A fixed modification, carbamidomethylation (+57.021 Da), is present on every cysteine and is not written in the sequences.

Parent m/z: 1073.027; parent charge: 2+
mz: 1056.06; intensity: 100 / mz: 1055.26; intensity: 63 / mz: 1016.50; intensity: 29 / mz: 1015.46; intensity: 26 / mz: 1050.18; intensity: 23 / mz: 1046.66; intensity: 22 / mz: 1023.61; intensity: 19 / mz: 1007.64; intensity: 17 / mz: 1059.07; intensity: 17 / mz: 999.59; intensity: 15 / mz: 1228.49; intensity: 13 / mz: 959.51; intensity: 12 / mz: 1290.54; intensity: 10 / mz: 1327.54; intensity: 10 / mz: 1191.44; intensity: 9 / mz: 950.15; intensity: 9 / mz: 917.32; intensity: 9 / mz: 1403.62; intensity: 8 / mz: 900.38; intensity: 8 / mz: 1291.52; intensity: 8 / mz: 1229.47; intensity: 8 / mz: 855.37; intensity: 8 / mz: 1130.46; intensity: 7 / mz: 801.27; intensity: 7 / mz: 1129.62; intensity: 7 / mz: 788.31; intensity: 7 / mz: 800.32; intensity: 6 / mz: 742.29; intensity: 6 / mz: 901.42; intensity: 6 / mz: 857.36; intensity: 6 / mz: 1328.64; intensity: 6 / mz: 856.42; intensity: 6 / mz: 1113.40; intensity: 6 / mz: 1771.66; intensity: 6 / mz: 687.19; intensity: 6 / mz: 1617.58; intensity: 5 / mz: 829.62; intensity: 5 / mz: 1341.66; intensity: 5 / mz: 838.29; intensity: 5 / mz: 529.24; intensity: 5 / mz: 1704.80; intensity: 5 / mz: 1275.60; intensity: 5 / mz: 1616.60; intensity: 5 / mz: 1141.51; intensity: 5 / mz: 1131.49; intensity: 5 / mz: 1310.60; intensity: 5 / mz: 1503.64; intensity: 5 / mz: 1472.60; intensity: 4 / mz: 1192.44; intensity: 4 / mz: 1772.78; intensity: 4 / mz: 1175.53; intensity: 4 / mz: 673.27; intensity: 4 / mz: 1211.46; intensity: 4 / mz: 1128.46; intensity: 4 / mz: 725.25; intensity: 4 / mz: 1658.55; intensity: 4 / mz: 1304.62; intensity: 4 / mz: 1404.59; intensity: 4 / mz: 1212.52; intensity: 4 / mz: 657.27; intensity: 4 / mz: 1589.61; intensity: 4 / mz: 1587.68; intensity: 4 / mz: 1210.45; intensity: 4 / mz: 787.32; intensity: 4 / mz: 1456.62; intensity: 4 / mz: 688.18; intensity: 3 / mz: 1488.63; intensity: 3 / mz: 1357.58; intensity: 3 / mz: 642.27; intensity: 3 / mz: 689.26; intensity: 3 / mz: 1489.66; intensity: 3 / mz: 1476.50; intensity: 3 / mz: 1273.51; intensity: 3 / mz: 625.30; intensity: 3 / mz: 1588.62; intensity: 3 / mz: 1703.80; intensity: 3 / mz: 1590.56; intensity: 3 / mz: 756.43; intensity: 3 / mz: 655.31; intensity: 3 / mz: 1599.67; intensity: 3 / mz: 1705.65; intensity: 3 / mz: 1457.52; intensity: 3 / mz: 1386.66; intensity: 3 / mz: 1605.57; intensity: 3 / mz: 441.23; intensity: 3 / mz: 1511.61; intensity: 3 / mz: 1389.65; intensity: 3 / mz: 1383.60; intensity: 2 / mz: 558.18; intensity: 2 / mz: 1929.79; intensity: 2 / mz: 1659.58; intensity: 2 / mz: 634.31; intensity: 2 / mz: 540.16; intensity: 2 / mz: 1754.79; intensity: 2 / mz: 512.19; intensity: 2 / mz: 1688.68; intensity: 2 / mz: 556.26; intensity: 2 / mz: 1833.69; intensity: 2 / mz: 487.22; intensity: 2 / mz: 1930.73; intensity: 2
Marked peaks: 487.22 y5; 634.31 y6; 1191.44 y11; 1290.54 y12; 1389.65 y13; 1503.64 y14; 1016.50 y19^2; 529.24 b5; 642.27 b6; 756.43 b7; 855.37 b8; 1383.60 b13; 1511.61 b14; 1771.66 b16; 1929.79 b18; 1273.51 y12-17; 1599.67 y15-17; 1007.64 y19-18^2; 512.19 b5-17; 625.30 b6-17; 838.29 b8-17; 1754.79 b16-17; 1192.44 y11+i; 1291.52 y12+i; 1772.78 b16+i; 1930.73 b18+i
First choice: LGEDNINVVEGNEQFISAS[-18.0106]K, probability 0.60 or LGEDNINVVEGNEQFIS[-18.0106]ASK, probability 0.25
The site of the modification is ambiguous.
From protein: Serine protease 1 (PRSS1, P00760); Position in protein: 73-92; Precursor neutral mass: 2144.039 Da

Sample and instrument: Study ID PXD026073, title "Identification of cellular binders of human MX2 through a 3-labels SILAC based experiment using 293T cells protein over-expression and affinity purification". Derived from Homo sapiens. The study searches for cellular proteins that bind the interferon-induced antiviral protein MX2 in human 293T cells. Tagged MX2, MX1, the MX2 R11-13A mutant, GFP or GFP fused to the MX2 amino-terminal domain, or empty vector were over-expressed in cells labelled by 3-plex SILAC, affinity purified, pooled and compared by binding protein ratios. The sample: strain: 293T; material: cell lysate; extract: streptavidin affinity purification. Proteolytic enzyme: trypsin. Spectrometer: LTQ Orbitrap Velos. Fragment masses are of low resolution, good to about 0.5 m/z.